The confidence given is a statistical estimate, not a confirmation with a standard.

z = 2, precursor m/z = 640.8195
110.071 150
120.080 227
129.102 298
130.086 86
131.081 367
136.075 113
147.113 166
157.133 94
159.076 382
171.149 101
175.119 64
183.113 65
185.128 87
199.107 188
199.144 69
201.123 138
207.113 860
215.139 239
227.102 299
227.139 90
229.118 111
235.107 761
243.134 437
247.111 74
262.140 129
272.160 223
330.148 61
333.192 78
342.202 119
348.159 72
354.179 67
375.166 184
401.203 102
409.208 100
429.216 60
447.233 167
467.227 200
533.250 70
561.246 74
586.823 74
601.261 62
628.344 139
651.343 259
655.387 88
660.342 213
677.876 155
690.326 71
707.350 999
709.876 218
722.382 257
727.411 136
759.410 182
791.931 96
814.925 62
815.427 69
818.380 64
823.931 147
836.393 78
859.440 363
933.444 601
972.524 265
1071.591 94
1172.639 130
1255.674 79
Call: SFLPEPYNWK, probability 0.99
Calculated mass: 1279.6237 Da | Bond coverage: 7 of 9 | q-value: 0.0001
Peak annotations: {"immonium F": 120.080, "y1-H2O": 129.102, "y1-NH3": 130.086, "immonium Y": 136.075, "y1": 147.113, "a2": 207.113, "b2": 235.107, "y2": 333.192, "y5(2+)": 354.179, "int(PYN)": 375.166, "y3": 447.233, "y7(2+)": 467.227, "int(PYNW)": 561.246, "int(PEPYN)": 601.261, "y5-NH3": 690.326, "y5": 707.350, "y6-H2O": 818.380, "y6": 836.393, "y7": 933.444}
Likely co-fragmented peptide: SALEVVM[Oxidation]TVLHAGGKFDK, 3+, precursor 640.01. Ions: b2 159.076, y2 262.140, b3 272.160, b4 401.203, y3 409.208, y6 651.343, y7 722.382, y8 859.440, y9 972.524, y10 1071.591, y11 1172.639

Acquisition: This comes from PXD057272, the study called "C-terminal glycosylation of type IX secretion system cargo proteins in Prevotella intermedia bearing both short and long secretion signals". Species: Prevotella intermedia ATCC 25611 = DSM 20706. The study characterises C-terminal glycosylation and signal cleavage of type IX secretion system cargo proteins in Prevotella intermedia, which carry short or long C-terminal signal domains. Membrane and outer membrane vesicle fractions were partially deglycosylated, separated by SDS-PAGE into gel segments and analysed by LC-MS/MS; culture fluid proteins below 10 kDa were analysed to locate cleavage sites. The sample: strain: ATCC 25611; medium: brain-heart infusion and tryptic soy broth with hemin, vitamin K and cysteine; time: 24 h growth. The protein sample was treated with trypsin for digestion. The experiment used Orbitrap Fusion Lumos as its mass spectrometer.